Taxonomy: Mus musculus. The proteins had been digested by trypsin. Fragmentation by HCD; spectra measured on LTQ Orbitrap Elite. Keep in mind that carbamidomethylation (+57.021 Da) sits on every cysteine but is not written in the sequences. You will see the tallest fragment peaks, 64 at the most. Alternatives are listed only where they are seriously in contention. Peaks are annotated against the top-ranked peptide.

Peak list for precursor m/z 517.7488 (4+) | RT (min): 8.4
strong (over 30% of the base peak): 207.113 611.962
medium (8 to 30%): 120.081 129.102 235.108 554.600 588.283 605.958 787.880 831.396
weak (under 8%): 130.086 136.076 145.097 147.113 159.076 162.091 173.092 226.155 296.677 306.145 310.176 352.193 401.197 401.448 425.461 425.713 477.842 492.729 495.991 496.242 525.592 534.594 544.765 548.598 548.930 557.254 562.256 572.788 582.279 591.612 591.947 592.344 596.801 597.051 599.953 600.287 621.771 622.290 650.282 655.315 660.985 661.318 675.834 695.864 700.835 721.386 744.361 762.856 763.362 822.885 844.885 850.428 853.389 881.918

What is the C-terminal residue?
K, that is, lysine.

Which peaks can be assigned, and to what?
147.113 (y1+), 310.176 (y2+), 592.344 (y5+), 296.677 (y5++), 721.386 (y6+), 850.428 (y7+), 425.713 (y7++), 675.834 (y11++), 744.361 (y12++), 787.880 (y13++), 525.592 (y13+++), 831.396 (y14++), 554.600 (y14+++), 881.918 (y15++), 588.283 (y15+++), 611.962 (y16+++), 660.985 (y17+++), 495.991 (y17++++), 235.108 (b2+), 306.145 (b3+), 129.102 (y1-H2O+), 130.086 (y1-NH3+), 352.193 (y6-H2O++), 822.885 (y14-NH3++), 207.113 (a2+), 145.097 (int AT-CO), 173.092 (int AT), 226.155 (int PK), 120.081 (imm. F), 136.076 (imm. Y), 496.242 (y17++++ isotope), 661.318 (y17+++ isotope)

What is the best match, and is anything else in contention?
- SFATSSHRNTEEEGPKYK 99%